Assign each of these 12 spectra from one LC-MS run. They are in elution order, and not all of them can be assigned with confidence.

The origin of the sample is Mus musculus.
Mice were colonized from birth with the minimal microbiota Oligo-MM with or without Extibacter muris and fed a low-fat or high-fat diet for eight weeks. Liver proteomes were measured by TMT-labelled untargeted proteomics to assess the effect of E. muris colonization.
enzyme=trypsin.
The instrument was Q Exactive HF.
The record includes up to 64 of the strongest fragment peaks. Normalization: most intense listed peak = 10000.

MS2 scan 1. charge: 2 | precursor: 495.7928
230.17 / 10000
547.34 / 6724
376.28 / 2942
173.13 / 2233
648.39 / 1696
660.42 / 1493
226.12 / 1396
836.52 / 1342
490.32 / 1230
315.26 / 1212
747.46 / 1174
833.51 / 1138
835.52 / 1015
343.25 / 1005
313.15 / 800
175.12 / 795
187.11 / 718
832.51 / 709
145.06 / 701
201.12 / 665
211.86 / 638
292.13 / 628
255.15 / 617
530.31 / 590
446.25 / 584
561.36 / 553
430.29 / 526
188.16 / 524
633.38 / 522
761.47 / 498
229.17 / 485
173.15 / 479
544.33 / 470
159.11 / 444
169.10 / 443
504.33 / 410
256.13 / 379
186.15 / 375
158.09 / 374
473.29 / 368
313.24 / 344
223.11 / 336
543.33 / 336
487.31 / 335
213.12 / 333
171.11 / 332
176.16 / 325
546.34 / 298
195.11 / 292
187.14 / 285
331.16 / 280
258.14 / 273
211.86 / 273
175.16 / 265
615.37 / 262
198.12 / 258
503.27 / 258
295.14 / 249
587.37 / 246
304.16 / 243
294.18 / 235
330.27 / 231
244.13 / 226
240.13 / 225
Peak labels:
y1 +K(tmt)	376.28
y2 +N	490.32
y3 +G	547.34
y4 +L	660.42
y5 +S	747.46
b2 +GS	145.06
b3 +V	244.13
b4 +S	331.16
y2-NH3	473.29
y3-NH3	530.31
b3-H2O	226.12
b4-H2O	313.15
int(SLG-H2O)	240.13
int(SLG)	258.14
tag ion	230.17
Likeliest peptide: GSVSLGNK(tmt) (confident)
Measured neutral mass: 989.571 Da

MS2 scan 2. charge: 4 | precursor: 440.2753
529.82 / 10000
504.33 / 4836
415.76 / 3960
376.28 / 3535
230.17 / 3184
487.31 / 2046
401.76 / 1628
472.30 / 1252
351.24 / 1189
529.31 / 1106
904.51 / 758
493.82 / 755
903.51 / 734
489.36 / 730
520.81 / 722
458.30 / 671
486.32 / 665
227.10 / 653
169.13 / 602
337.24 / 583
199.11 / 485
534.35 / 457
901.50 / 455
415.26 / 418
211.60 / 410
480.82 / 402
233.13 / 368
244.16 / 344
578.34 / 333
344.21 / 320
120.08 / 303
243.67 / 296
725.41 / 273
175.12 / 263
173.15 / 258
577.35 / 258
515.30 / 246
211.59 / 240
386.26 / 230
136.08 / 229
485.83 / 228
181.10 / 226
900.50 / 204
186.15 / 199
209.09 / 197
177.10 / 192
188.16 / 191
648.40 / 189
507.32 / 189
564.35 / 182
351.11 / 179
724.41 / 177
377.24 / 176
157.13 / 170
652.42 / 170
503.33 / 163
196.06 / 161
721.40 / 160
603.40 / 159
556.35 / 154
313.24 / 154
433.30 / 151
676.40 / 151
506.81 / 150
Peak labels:
y1 +K(tmt)	376.28
y2 +Q	504.33
y3 +V	603.40
b1 +(tmt)-N	344.21
b2 2+ +K(tmt)	351.24
b3 2+ +E	415.76
b4 2+ +L	472.30
b5 2+ +D	529.82
b6 2+ +P	578.34
y2-H2O	486.32
y2-NH3	487.31
y2-NH3 2+	244.16
b5-H2O 2+	520.81
tag ion	230.17
Likeliest peptide: (tmt)-NK(tmt)ELDPVQK(tmt) (confident)
Measured neutral mass: 1757.072 Da; Peptide ends: one end was not made by the enzyme

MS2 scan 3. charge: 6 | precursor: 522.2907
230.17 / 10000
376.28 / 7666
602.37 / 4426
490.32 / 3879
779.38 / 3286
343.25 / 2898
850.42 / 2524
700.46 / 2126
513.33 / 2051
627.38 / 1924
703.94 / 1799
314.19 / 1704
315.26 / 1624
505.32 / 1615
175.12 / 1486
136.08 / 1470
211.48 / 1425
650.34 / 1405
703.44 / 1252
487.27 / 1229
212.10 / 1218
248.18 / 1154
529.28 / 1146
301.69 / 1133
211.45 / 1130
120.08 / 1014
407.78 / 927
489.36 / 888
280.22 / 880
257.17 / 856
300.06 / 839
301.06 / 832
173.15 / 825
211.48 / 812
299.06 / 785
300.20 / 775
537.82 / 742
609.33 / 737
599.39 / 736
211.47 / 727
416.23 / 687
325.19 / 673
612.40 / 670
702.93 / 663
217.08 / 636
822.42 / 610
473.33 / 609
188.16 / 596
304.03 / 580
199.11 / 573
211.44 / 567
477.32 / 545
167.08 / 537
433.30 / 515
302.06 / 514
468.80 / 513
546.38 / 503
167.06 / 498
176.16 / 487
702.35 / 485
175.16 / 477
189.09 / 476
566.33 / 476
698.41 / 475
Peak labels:
y1 +K(tmt)	376.28
y2 +H	513.33
y2 2+	257.17
y3 +V	612.40
y6 2+ +PNL	468.80
b1 +(tmt)-L	343.25
b2 +F	490.32
b3 +H	627.38
b3 2+	314.19
b7 2+	529.28
a1	315.26
a3	599.39
int(PNL)	325.19
int(PNEK(tmt))	698.41
immonium F	120.08
tag ion	230.17
Likeliest peptide: (tmt)-LFHVSEDPSDPNEK(tmt)HPNLVHK(tmt) selected as M+2 (probable)
Measured neutral mass: 3127.701 Da (M+2 peak)

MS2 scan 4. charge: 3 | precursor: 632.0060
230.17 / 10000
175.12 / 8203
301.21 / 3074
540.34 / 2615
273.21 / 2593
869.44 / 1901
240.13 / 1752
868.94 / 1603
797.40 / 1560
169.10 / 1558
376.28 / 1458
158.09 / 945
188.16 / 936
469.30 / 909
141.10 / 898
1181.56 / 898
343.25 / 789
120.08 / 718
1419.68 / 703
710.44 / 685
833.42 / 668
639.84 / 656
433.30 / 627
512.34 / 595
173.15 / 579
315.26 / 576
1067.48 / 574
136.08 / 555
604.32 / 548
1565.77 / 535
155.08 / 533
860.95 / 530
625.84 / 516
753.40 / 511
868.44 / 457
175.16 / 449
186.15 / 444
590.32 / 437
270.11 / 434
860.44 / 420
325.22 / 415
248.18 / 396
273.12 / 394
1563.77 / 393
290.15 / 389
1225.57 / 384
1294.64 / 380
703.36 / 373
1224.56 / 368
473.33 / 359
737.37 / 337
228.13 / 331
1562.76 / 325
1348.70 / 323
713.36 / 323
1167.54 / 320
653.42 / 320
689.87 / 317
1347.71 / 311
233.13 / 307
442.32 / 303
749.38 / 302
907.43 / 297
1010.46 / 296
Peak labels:
y1 +R	175.12
y13 2+	713.36
y15 2+ +PA	797.40
b1 +(tmt)-A	301.21
b3 +PA	469.30
b4 +A	540.34
b5 +I	653.42
b6 +G	710.44
y1-NH3	158.09
y8-NH3	907.43
y10-NH3	1167.54
y11-NH3	1224.56
a1	273.21
a4	512.34
int(PAA)	240.13
immonium Y	136.08
tag ion	230.17
y11-NH3 isotope	1225.57
Likeliest peptide: (tmt)-APAAIGPYSQAVQVDR with a sodium ion in place of a proton (+21.982 Da) (unlocalised) (possible)
Measured neutral mass: 1892.996 Da

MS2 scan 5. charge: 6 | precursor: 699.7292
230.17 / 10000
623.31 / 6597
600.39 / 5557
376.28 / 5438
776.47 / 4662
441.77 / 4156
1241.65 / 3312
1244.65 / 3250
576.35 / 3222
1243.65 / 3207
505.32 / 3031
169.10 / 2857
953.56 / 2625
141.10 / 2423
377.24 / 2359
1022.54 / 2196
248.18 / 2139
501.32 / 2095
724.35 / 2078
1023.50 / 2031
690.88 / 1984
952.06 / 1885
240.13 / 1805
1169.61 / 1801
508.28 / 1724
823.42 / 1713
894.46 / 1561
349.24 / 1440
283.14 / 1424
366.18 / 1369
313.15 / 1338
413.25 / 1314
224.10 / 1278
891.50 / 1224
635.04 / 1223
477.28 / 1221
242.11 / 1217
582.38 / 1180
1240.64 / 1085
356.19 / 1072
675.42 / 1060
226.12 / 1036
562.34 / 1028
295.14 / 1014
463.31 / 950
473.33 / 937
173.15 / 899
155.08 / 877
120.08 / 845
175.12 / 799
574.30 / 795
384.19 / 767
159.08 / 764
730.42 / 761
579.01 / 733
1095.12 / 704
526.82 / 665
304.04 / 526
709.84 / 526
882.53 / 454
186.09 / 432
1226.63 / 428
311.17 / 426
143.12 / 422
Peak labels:
y1 +K(tmt)	376.28
y2 +E	505.32
y9 3+	579.01
y11 2+ +PA	952.06
y11 3+	635.04
y15 2+	1095.12
y15 3+	730.42
b3 +(tmt)-LAS	501.32
b4 +V	600.39
b8	882.53
b9 +A	953.56
b4-H2O	582.38
a3	473.33
int(AGG)	186.09
int(PGS-H2O)	224.10
int(PAG)	226.12
int(AAP)	240.13
int(PGS)	242.11
int(PAGG)	283.14
int(AAPA)	311.17
int(APGS)	313.15
int(PGSAA)	384.19
tag ion	230.17
Likeliest peptide: (tmt)-LASVPAGGAVAVSAAPGSAAPAAGSAPAAAEEK(tmt)K(tmt)DEK(tmt) selected as M+2 (probable)
Measured neutral mass: 4192.332 Da (M+2 peak)

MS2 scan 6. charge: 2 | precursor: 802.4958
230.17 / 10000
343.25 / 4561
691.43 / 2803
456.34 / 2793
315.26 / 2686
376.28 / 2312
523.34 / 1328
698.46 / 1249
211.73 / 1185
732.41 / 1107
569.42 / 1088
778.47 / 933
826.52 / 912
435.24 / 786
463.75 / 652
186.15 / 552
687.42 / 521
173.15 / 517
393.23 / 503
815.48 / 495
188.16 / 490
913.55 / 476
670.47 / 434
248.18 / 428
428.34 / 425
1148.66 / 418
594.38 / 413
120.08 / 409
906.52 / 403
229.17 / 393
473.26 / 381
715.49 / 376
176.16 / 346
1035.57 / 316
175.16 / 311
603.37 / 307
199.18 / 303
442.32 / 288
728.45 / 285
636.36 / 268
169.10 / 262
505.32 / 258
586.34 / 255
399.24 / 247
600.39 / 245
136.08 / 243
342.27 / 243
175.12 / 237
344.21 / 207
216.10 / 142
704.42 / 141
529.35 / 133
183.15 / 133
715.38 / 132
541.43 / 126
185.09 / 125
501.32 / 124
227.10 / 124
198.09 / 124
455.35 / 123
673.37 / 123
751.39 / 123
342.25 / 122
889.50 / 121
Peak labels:
y1 +K(tmt)	376.28
y2 +F	523.34
y3 +A	594.38
y4 +P	691.43
y5 +S	778.47
y6 +Q	906.52
y7 +E	1035.57
y8 +L	1148.66
b1 +(tmt)-I	343.25
b2 +I	456.34
b3 +L	569.42
b4 +E	698.46
b5 +Q	826.52
b6 +S	913.55
y6-NH3	889.50
a1	315.26
a2	428.34
a3	541.43
a4	670.47
int(PA)	169.10
int(SP)	185.09
int(QS-H2O)	198.09
int(QS)	216.10
immonium F	120.08
tag ion	230.17
Likeliest peptide: (tmt)-IILEQSPAFK(tmt) (confident)
Measured neutral mass: 1602.977 Da; Peptide ends: one end was not made by the enzyme

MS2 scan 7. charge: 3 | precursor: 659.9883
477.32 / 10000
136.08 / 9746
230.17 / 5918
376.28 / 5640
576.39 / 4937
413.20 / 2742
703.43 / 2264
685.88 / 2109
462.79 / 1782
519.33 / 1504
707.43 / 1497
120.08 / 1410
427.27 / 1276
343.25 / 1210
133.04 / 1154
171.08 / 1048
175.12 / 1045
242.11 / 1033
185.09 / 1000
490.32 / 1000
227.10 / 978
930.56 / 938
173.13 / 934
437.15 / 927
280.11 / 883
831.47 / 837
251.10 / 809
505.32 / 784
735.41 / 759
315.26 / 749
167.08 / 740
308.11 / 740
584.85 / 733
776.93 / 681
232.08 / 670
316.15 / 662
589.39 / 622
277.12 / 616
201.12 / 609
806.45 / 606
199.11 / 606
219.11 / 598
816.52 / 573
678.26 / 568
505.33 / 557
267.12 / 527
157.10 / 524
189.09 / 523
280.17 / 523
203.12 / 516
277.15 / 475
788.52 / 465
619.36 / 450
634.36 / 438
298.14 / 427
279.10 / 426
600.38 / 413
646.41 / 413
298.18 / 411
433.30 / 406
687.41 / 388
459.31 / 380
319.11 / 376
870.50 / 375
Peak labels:
y1 +K(tmt)	376.28
y2 +T	477.32
y3 +V	576.39
y4 +M	707.43
y5 +Y	870.50
b2 +TS	189.09
y2-H2O	459.31
b2-H2O	171.08
b3-H2O	242.11
b6-H2O	678.26
int(PS-CO)	157.10
int(PS-H2O)	167.08
int(SL-CO)	173.13
int(PS)	185.09
int(EP-CO)	199.11
int(SL)	201.12
int(EP)	227.10
int(AC(cam))	232.08
int(DY-CO)	251.10
int(FE)	277.12
int(DY)	279.10
int(C(cam)F-CO)	280.11
int(PSL-H2O)	280.17
int(SLD-H2O)	298.14
int(PSL)	298.18
int(C(cam)F)	308.11
int(SLD)	316.15
int(SAC(cam))	319.11
int(PSLD)	413.20
int(C(cam)FE)	437.15
immonium F	120.08
immonium C(cam)	133.04
immonium Y	136.08
tag ion	230.17
Likeliest peptide: TSAC(cam)FEPSLDYMVTK(tmt) (probable)
Measured neutral mass: 1976.943 Da

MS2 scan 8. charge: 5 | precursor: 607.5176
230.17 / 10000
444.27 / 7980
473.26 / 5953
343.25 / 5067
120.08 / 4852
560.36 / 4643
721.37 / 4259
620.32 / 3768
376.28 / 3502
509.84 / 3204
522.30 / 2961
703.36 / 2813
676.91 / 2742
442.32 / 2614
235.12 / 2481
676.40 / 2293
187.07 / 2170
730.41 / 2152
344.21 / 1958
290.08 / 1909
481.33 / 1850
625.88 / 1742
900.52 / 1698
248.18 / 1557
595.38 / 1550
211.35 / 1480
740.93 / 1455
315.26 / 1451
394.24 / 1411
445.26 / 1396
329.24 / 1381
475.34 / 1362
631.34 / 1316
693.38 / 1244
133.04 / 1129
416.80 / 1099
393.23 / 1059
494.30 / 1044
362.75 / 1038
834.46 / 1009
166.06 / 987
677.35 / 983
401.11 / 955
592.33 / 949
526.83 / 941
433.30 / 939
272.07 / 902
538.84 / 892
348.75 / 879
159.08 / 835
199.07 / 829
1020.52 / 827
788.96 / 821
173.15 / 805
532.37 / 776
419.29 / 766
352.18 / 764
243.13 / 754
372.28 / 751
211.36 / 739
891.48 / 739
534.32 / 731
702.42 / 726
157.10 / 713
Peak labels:
y1 +K(tmt)	376.28
y2 +V	475.34
y3 2+ +K(tmt)	416.80
y4 2+ +E	481.33
y5 2+ +G	509.84
y6 2+ +T	560.36
y7 2+ +M	625.88
y8 2+ +T	676.40
y9 2+ +E	740.93
b1 +(tmt)-N	344.21
b2 +E	473.26
b3 +F	620.32
b4 +T	721.37
b5 +L	834.46
b6 +G	891.48
b7 +E	1020.52
y10-NH3 2+	788.96
b4-H2O	703.36
a2	445.26
a3	592.33
a4	693.38
int(TG)	159.08
int(GE)	187.07
int(EL)	243.13
int(EC(cam)-H2O)	272.07
int(EC(cam))	290.08
immonium F	120.08
immonium C(cam)	133.04
tag ion	230.17
y8 2+ isotope	676.91
Likeliest peptide: (tmt)-NEFTLGEEC(cam)ELETMTGEK(tmt)VK(tmt) selected as M+2 (confident)
Measured neutral mass: 3032.552 Da (M+2 peak)

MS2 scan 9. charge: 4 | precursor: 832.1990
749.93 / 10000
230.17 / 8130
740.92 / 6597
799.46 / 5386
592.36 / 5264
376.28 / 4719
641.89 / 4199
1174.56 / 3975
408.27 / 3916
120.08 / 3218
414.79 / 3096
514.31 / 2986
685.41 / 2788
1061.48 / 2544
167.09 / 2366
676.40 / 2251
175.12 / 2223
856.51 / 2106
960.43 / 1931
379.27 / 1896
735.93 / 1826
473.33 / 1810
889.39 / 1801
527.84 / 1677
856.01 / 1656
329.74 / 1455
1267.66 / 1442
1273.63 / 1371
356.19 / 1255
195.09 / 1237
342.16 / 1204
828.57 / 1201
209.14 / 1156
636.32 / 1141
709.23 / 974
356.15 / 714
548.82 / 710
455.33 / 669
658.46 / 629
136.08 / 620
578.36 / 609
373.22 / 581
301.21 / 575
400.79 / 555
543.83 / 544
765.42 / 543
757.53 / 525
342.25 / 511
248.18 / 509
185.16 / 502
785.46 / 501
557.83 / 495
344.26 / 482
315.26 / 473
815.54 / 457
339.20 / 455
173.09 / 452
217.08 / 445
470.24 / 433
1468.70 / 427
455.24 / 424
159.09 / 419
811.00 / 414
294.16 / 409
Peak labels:
y1 +R	175.12
y3 +PT	373.22
y8	889.39
y9 +A	960.43
y10 +T	1061.48
y11 +L	1174.56
y12 +V	1273.63
b1 +(tmt)-A	301.21
b2 +K(tmt)	658.46
b2 2+	329.74
b3 +V	757.53
b3 2+	379.27
b4 +A	828.57
b4 2+	414.79
b6 2+ +PE	527.84
b7 2+ +E	592.36
b8 2+ +V	641.89
b9 2+ +S	685.41
b10 2+ +E	749.93
b11 2+ +V	799.46
b12 2+ +I	856.01
y3-NH3	356.19
y4-NH3	470.24
b9-H2O 2+	676.40
b10-H2O 2+	740.92
int(GH-CO)	167.09
int(TA)	173.09
int(GH)	195.09
int(SE)	217.08
int(GHV)	294.16
int(FGH)	342.16
int(PEE)	356.15
immonium F	120.08
tag ion	230.17
b12 2+ isotope	856.51
Likeliest peptide: (tmt)-AK(tmt)VAPEEVSEVIFGHVLTAGC(cam)GQNPTR selected as M+1 (confident)
Measured neutral mass: 3324.767 Da (M+1 peak)

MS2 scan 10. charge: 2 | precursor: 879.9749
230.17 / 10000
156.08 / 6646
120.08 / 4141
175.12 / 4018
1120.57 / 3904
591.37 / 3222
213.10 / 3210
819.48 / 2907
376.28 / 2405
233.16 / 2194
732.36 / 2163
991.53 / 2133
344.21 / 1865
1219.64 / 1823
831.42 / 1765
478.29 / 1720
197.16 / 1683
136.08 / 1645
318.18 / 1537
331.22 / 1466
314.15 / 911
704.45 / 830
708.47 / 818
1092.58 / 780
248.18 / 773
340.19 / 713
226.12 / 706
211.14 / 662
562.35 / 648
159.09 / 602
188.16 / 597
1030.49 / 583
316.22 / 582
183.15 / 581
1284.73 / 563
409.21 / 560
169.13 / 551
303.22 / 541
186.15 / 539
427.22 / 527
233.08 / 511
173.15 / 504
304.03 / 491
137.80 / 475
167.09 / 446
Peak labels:
y1 +H	156.08
y2 +G	213.10
y3 +T	314.15
b1 +(tmt)-T	331.22
b2 +F	478.29
b3 +L	591.37
b4 +L	704.45
b5 +D	819.48
b7 +GD	991.53
b8 +E	1120.57
b9 +V	1219.64
a1	303.22
a8	1092.58
immonium F	120.08
tag ion	230.17
Likeliest peptide: (tmt)-TFLLDGDEVIITGH (confident)
Measured neutral mass: 1757.935 Da; Peptide ends: one end was not made by the enzyme

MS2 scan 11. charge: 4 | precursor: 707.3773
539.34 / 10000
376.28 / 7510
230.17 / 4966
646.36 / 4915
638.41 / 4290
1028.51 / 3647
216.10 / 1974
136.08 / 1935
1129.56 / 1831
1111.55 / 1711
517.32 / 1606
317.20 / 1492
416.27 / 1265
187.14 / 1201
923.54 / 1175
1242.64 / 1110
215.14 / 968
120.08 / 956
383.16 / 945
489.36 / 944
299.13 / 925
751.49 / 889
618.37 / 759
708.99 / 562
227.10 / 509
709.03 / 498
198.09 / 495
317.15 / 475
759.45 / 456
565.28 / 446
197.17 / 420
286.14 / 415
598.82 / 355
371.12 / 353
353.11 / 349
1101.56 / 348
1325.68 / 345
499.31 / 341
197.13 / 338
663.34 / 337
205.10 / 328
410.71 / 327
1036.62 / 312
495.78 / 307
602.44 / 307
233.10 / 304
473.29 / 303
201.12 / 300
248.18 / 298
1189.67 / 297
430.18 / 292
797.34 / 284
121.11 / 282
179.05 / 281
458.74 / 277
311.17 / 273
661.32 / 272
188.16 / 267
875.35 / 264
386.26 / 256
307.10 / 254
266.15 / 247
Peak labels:
y1 +K(tmt)	376.28
y2 +Y	539.34
y3 +V	638.41
y4 +I	751.49
y6 +GD	923.54
y7 +L	1036.62
b1 +(tmt)-S	317.20
b2 +V	416.27
b3 +T	517.32
b4 +E	646.36
b5 +L	759.45
b8 +N(-nh3)GD	1028.51
b9 +T	1129.56
b10 +I	1242.64
b3-H2O	499.31
b9-H2O	1111.55
b11-H2O	1325.68
a4	618.37
a9	1101.56
int(TI-CO)	187.14
int(TI-H2O)	197.13
int(TN-H2O)	198.09
int(VT)	201.12
int(TM-CO)	205.10
int(TI)	215.14
int(TN)	216.10
int(TM)	233.10
int(LGD)	286.14
int(TNT-H2O)	299.13
int(TNT)	317.15
int(N(-nh3)GDT)	371.12
int(LN(-nh3)GD)	383.16
immonium Y	136.08
tag ion	230.17
Likeliest peptide: (tmt)-SVTELN(-nh3)GDTITNTMTLGDIVYK(tmt) (likely)
Measured neutral mass: 2825.480 Da

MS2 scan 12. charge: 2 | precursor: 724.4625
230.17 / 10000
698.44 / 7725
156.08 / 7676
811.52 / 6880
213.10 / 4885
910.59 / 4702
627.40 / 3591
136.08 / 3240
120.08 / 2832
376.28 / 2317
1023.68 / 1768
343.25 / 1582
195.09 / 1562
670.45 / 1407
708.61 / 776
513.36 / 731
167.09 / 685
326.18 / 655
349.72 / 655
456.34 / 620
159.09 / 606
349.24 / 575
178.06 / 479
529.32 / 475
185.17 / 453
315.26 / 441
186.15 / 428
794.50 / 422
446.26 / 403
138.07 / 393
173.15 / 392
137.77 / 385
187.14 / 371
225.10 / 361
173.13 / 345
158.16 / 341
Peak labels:
y1 +H	156.08
y2 +G	213.10
y3 +L	326.18
b1 +(tmt)-L	343.25
b2 +L	456.34
b3 +G	513.36
b4 +N	627.40
b5 +A	698.44
b6 +I	811.52
b7 +V	910.59
b8 +I	1023.68
y1-H2O	138.07
y2-H2O	195.09
b6-NH3	794.50
a1	315.26
a5	670.45
tag ion	230.17
Likeliest peptide: (tmt)-LLGNAIVIVLGH (confident)
Measured neutral mass: 1446.910 Da; Peptide ends: one end was not made by the enzyme